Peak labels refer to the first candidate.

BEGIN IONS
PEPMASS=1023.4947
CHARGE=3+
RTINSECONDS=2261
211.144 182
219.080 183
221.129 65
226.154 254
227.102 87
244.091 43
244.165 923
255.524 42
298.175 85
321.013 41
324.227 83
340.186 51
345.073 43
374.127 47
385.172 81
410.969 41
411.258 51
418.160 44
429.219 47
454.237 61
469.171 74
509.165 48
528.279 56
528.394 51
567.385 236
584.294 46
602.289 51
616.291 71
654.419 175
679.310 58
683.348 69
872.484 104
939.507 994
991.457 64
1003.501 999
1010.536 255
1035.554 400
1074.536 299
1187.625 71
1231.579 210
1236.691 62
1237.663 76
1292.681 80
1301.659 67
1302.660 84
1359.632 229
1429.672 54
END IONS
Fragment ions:
219.080 → b2
226.154 → y2-H2O
244.165 → y2
298.175 → internal SPI
324.227 → internal PII
411.258 → internal SPII
429.219 → internal MSPI
469.171 → internal YSMS
528.279 → b5-H2O
567.385 → y5
616.291 → b11++
654.419 → y6
683.348 → b6
872.484 → y8
1035.554 → y9
1231.579 → b11
1292.681 → y12
1359.632 → b12
Proposed sequence: M(+15.99)ATLLHTFDNAQSNDTGSIYSMSPIIPK - highly likely
Modifications: oxidation on M1 | Calculated monoisotopic mass: 3067.4631 Da | Explained intensity: 45% | Cleavages seen: 10 of 27 | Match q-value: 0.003 | Protein match: DUB-associated factor 1 (DUF1, Q99247) | Order taken from the database: M1-A2, T3-H6, T7-A11, S13-T16, G17-I19, S21-M22, P24-I26, P27-K28

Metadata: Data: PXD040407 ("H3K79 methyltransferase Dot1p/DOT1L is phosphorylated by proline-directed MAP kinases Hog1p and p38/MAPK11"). Species sampled: Saccharomyces cerevisiae. Recorded for this sample: material: purified Dot1p protein (gel band). Cleaved with trypsin. Spectra from Q Exactive HF.